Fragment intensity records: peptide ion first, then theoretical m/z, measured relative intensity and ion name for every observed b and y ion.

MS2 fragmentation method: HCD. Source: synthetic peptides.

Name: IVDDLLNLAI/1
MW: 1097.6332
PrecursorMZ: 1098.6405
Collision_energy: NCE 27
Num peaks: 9
213.16 5 b2
430.27 3 y4
443.21 43 b4
543.35 5 y5
556.30 75 b5
669.38 32 b6
783.42 74 b7
896.51 100 b8
967.55 26 b9

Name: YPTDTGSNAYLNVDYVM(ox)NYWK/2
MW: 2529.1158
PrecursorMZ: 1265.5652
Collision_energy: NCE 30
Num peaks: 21
147.11 15 y1
261.12 52 b2
333.19 100 y2
362.17 22 b3
477.20 62 b4
496.26 60 y3
578.25 18 b5
610.30 55 y4
722.30 22 b7
757.33 95 y5
836.34 43 b8
856.40 45 y6
907.38 67 b9
1019.47 83 y7
1134.49 73 y8
1135.51 52 y19^2
1233.56 95 y9
1347.60 52 y10
1460.69 60 y11
1511.66 15 b14
1623.75 25 y12

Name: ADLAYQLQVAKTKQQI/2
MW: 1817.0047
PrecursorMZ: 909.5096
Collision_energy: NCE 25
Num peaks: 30
132.10 3 y1
260.16 18 y2
300.16 44 b3
371.19 68 b4
388.22 20 y3
516.31 18 y4
534.26 21 b5
617.36 29 y5
642.89 21 y11^2
662.31 35 b6
715.90 7 b13^2
724.42 40 y12^2
745.46 39 y6
759.94 20 y13^2
775.40 32 b7
779.93 36 b14^2
816.49 100 y7
843.96 59 b15^2
903.46 20 b8
915.56 40 y8
1002.53 32 b9
1043.62 42 y9
1073.56 20 b10
1156.70 45 y10
1201.66 6 b11
1284.76 25 y11
1302.71 8 b12
1430.80 31 b13
1447.83 14 y12
1558.86 11 b14

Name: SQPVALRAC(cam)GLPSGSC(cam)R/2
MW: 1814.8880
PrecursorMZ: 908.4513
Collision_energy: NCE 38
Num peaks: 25
175.12 58 y1
216.10 100 b2
313.15 21 b3
335.15 10 y2
412.22 10 b4
422.18 5 y3
479.20 15 y4
483.26 11 b5
566.24 4 y5
610.78 5 y11^2
663.29 74 y6
667.33 4 y12^2
702.85 5 y13^2
752.44 17 b7
776.37 10 y7
800.91 44 y15^2
833.39 31 y8
864.94 4 y16^2
983.51 3 b9
993.42 35 y9
1040.53 11 b10
1064.46 60 y10
1153.61 39 b11
1337.70 5 b13
1481.75 3 b15

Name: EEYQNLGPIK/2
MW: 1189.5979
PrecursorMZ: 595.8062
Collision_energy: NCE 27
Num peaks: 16
147.11 36 y1
259.09 37 b2
260.20 4 y2
357.25 33 y3
385.23 8 y7^2
414.27 100 y4
422.16 4 b3
466.76 42 y8^2
527.36 35 y5
550.21 1 b4
641.40 88 y6
664.26 2 b5
769.46 45 y7
777.34 2 b6
932.52 61 y8
1061.56 3 y9

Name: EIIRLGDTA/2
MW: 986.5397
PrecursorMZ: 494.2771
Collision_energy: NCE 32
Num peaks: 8
191.10 37 y2
243.13 11 b2
512.32 10 b4
632.34 51 y6
682.42 4 b6
745.42 100 y7
797.45 39 b7
898.50 7 b8

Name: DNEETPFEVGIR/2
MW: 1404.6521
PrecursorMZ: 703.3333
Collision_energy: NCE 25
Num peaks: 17
175.12 3 y1
230.08 18 b2
345.22 14 y3
359.12 14 b3
409.23 6 y7^2
444.29 9 y4
459.76 4 y8^2
488.16 11 b4
573.34 4 y5
588.80 1 y10^2
589.21 13 b5
720.40 4 y6
817.46 100 y7
918.50 40 y8
1047.55 24 y9
1061.44 2 b9
1176.59 9 y10

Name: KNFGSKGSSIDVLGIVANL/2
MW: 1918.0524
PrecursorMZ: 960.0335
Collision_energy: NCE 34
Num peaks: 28
132.10 3 y1
243.15 7 b2
246.14 38 y2
317.18 15 y3
390.21 10 b3
416.25 10 y4
447.24 6 b4
503.77 3 b10^2
534.27 11 b5
561.28 47 b11^2
610.82 38 b12^2
662.36 15 b6
667.36 26 b13^2
695.87 100 b14^2
699.44 2 y7
719.38 5 b7
752.41 50 b15^2
801.95 15 b16^2
806.42 6 b8
837.46 6 b17^2
893.45 4 b9
894.49 3 b18^2
1006.53 9 b10
1121.56 16 b11
1220.63 16 b12
1333.71 12 b13
1390.73 10 b14
1503.82 2 b15

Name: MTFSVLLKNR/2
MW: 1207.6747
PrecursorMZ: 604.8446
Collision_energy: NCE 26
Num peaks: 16
175.12 9 y1
233.10 32 b2
289.16 17 y2
371.75 4 y6^2
415.27 13 y7^2
417.26 24 y3
467.20 13 b4
488.80 100 y8^2
530.34 48 y4
539.32 48 y9^2
643.42 80 y5
679.35 6 b6
742.49 33 y6
829.53 60 y7
976.59 63 y8
1077.64 15 y9

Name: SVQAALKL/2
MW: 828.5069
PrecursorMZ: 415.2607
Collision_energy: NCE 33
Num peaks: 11
132.10 13 y1
187.11 45 b2
222.66 6 y4^2
260.20 100 y2
315.17 13 b3
373.28 26 y3
386.20 6 b4
444.32 26 y4
457.24 3 b5
515.36 35 y5
643.41 32 y6

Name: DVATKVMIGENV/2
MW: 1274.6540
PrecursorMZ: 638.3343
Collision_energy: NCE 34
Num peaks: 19
118.09 18 y1
215.10 100 b2
232.13 65 y2
286.14 20 b3
361.17 2 y3
387.19 18 b4
418.19 4 y4
515.28 7 b5
531.29 18 y10^2
580.82 15 y11^2
614.35 25 b6
662.32 4 y6
745.39 18 b7
858.48 13 b8
889.48 5 y8
915.50 4 b9
990.53 5 y9
1044.54 9 b10
1061.57 11 y10

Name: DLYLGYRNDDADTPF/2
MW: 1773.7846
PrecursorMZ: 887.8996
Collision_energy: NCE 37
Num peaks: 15
166.09 3 y1
229.12 13 b2
263.14 100 y2
364.19 4 y3
392.18 8 b3
562.29 2 b5
881.45 3 b7
995.49 2 b8
1110.52 10 b9
1225.55 17 b10
1270.53 3 y11
1296.59 7 b11
1383.62 1 y12
1411.61 31 b12
1512.66 3 b13

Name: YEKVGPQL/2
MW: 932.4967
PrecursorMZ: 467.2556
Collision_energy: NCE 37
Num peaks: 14
132.10 45 y1
260.16 14 y2
293.11 35 b2
337.68 4 b6^2
357.21 100 y3
414.23 65 y4
421.21 11 b3
513.30 15 y5
520.28 27 b4
577.30 41 b5
641.40 61 y6
674.35 1 b6
770.44 25 y7
802.41 2 b7

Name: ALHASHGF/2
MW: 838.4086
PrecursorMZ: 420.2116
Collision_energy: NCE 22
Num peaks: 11
166.09 11 y1
223.11 14 y2
309.16 5 b6^2
322.19 13 b3
328.15 100 y6^2
337.67 9 b7^2
384.69 9 y7^2
393.22 4 b4
447.20 6 y4
518.24 17 y5
655.29 20 y6